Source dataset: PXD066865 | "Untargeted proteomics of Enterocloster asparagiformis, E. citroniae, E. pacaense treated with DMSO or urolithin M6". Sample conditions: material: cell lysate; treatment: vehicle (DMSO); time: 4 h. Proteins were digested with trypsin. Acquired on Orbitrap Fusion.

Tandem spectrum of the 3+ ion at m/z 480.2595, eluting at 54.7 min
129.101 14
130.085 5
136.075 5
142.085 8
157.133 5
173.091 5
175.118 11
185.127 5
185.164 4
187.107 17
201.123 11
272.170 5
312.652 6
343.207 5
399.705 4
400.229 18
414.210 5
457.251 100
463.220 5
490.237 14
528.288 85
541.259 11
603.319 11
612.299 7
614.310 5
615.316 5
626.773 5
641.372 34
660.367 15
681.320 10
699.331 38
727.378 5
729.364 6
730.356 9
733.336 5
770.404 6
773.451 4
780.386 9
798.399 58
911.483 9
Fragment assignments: 175.118 is y1, 343.207 is y3, 400.229 is y4, 457.251 is y5, 528.288 is y6, 641.372 is y7, 541.259 is b5, 699.331 is b7, 798.399 is b8, 399.705 is b8(2+), 911.483 is b9, 312.652 is b6-H2O(2+), 681.320 is b7-H2O, 780.386 is b8-H2O, 770.404 is a8, 157.133 is int(IA-CO), 185.127 is int(IA)
What it could be:
  K[Carboxymethyl]APEGTGVIAGGPAR: medium, 70%
Observed mass: 1437.757 Da